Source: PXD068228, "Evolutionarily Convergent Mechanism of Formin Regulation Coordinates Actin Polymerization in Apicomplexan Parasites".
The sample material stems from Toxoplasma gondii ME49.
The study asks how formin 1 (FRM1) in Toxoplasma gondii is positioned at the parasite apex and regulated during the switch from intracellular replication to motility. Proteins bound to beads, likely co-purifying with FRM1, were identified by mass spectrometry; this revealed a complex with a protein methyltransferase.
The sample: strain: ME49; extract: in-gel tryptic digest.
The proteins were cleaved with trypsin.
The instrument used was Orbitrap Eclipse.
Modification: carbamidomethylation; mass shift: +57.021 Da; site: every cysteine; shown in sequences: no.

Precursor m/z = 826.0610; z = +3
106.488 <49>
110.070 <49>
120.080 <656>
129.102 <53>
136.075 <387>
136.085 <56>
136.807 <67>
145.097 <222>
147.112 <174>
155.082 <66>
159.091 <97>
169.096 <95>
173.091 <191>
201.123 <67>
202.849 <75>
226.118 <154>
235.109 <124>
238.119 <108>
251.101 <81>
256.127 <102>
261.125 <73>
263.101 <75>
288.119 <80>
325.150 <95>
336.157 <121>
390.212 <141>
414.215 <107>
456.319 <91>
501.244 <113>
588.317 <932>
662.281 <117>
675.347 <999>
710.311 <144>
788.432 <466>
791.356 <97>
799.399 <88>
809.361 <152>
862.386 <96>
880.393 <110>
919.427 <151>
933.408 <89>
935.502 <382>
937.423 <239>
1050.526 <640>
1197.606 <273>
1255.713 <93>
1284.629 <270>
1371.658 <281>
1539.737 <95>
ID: TAYSTGEVAGPASSFDFLSPTGWK
Estimated probability: 0.99
Modified residues: none
Chemical formula: C113H162N26O37
Cleavages seen: 16 of 23
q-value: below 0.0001
Protein: Omega secalin, putative (TGME49_231960, S8EZU9)
Location: 1190-1213
Stretches of unproven order: T1-A2, S4-E7, P11-A12, P20-T21, G22-W23
Assignments: {"y(6)": 675.347, "y(5)": 588.317, "Imm-F": 120.080, "y(9)": 1050.526, "y(7)": 788.432, "Imm-Y": 136.075, "y(8)": 935.502, "y(12)": 1371.658, "y(10)": 1197.606, "y(11)": 1284.629, "b(10)": 937.423, "a(2)": 145.097, "b(2)": 173.091, "y(1)": 147.112, "int. AGP": 226.118, "b(8)": 809.361, "b(10)-H2O": 919.427, "b(7)": 710.311, "y(3)": 390.212, "int. AY": 235.109, "b(3)": 336.157, "b(9)": 880.393, "int. PAS-H2O": 238.119, "int. PAS": 256.127, "Imm-W": 159.091, "b(8)-H2O": 791.356, "b(9)-H2O": 862.386, "y(14)": 1539.737, "int. PA": 169.096, "int. YS": 251.101, "int. TGE": 288.119, "int. FD": 263.101, "int. LS": 201.123, "b(2)-H2O": 155.082, "y(1)-H2O": 129.102}